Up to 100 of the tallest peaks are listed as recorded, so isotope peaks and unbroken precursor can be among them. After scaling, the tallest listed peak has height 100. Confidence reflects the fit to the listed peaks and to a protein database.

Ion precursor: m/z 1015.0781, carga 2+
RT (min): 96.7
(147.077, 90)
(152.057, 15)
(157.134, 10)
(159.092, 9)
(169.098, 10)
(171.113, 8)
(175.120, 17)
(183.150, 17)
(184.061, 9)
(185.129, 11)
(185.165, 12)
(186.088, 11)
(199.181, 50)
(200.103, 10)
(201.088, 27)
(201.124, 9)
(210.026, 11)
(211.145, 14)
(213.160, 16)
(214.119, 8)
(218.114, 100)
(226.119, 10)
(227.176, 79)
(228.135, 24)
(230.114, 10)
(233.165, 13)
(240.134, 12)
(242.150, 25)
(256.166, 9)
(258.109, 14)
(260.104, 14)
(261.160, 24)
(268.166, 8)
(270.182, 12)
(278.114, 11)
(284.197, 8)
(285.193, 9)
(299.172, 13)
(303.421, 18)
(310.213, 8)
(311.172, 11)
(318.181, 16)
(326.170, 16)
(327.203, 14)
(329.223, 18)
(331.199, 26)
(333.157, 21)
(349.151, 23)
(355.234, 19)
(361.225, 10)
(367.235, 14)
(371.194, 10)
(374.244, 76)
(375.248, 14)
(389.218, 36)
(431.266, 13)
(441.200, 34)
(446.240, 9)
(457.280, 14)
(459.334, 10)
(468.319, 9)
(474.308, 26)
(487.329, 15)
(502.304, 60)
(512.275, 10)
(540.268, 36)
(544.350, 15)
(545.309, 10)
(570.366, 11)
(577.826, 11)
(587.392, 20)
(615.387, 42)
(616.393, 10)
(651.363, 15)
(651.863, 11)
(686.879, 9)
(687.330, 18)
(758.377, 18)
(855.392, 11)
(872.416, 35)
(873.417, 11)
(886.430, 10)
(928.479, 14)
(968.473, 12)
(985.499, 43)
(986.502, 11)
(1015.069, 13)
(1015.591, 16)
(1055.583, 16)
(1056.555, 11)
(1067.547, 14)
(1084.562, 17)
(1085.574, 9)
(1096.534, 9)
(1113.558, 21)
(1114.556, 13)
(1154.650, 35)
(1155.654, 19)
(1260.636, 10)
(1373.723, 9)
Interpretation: IIFLGAPIDDVFANLVIAQ (confidence 0.99)
Mods: none
Chemical formula: C97H153N21O26
Theoretical neutral mass: 2028.1296 Da
Intensity explained: 48%
Precursor neutral mass: 2028.142 Da
Stretches of unproven order: P7-D10, F12-V16
Peaks accounted for: 218.114 is y2, 147.077 is y1, 227.176 is b2, 374.244 is b3, 199.181 is a2, 615.387 is b6, 389.218 is internal FLGA, 540.268 is internal PIDDV, 1154.650 is b11, 441.200 is internal PIDD, 201.088 is y2-NH3, 331.199 is y3, 242.150 is internal LGA, 333.157 is internal FAN, 587.392 is a6, 1155.654 is b11 iso1, 318.181 is internal FLG, 326.170 is internal PID, 1055.583 is b10, 544.350 is b5, 487.329 is b4, 327.203 is internal NLV, 375.248 is b3 iso1, 299.172 is internal ANL, 1015.069 is precursor(2+), 431.266 is internal IFLG, 200.103 is y2-H2O, 459.334 is a4, 616.393 is b6 iso1, 226.119 is internal GAP, 446.240 is internal FANL, 284.197 is internal VIA

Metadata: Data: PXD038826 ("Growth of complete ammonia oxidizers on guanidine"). Origin (species): Candidatus Nitrospira inopinata. Proteolysis was carried out with trypsin. Mass spectrometer: Q Exactive HF. Fragmentation method: HCD.